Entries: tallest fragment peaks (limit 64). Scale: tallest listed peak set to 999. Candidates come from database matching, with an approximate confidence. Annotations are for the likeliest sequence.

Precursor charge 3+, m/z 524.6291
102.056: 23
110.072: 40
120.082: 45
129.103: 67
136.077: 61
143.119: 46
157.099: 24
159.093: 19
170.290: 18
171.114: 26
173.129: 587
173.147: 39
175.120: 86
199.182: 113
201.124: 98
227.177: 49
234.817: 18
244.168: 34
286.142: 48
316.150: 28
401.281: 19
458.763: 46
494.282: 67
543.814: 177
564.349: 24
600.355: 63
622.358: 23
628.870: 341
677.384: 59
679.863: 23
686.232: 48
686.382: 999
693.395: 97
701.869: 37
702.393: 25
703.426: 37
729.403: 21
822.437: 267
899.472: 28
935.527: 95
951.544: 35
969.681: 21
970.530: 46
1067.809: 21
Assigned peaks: 175.120 y1 +R, 458.763 y8++, 494.282 y9++ +A, 543.814 y10++ +V, 600.355 y11++ +L, 628.870 y12++ +G, 686.382 y13++ +D, 201.124 b2 +SL, 316.150 b3 +D, 970.530 y9-NH3, 677.384 y13-H2O++, 173.129 a2, 143.119 int GL-CO, 171.114 int GL, 286.142 int LDG, 120.082 Imm-F
Ranked matches: {"SLDGLVAGARNPFVR": 0.99}
Modifications: none; Theoretical neutral mass: 1570.8580 Da; Share of listed intensity explained: 68%; Bond coverage: 7 of 14; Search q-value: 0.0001; Protein match: Lactose synthase/undecaprenyldiphospho-muramoylpentapeptide beta-N-acetylglucosaminyltransferase (DEACI_0080, A0A8S0W1K8); Protein's organism: Acididesulfobacillus acetoxydans; Neutral mass: 1570.865 Da

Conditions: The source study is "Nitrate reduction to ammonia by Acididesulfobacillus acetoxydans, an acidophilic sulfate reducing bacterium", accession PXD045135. The specimen is from Acididesulfobacillus acetoxydans. Cells sonicated, proteins reduced, alkylated, captured by protein aggregation capture, trypsin digested, C8 cleanup; nanoLC EASY-nLC1000 C18 50 min gradient, Orbitrap Exploris 480 DDA, MaxQuant LFQ. Sample details: strain: DSM 29876; material: cells; medium: anoxic basal medium with glycerol and yeast extract; time: mid-exponential phase; treatment: sulfate as electron acceptor (20 mM sulfate). Cleaved with trypsin. MS/MS on Orbitrap Exploris 480, fragmentation by HCD.